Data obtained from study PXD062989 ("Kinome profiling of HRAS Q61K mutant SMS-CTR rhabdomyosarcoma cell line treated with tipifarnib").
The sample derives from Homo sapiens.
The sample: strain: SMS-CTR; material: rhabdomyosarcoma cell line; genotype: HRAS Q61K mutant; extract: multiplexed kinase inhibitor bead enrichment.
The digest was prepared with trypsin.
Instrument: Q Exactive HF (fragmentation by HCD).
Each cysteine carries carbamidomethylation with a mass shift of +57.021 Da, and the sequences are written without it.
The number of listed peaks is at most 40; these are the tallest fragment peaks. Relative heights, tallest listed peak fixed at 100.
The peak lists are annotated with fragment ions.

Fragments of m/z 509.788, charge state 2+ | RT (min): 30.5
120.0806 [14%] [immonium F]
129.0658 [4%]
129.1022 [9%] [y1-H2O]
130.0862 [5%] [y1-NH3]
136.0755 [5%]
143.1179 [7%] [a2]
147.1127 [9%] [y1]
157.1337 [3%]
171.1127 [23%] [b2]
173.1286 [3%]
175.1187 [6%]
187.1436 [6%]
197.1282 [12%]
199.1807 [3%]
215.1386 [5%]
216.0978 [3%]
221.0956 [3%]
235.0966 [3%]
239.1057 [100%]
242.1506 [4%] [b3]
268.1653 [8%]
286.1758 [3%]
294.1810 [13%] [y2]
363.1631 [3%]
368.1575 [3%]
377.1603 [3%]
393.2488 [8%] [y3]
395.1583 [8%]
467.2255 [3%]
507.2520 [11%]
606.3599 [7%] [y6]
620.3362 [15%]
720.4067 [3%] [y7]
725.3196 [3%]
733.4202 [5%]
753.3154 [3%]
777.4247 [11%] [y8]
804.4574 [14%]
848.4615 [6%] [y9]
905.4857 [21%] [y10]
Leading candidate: LGAGNGGVVFK [0.99]
Modifications: none
Molecular formula: C46H75N13O13
Calculated mass: 1017.5607 Da
Explained intensity: 38%
Bonds covered: 8 of 10
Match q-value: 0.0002
Protein: Dual specificity mitogen-activated protein kinase kinase 1 (MAP2K1, Q02750)
Location: 74-84
Taxon: Homo sapiens
Measured neutral mass: 1017.561 Da
Order not shown by the fragments: G6-V8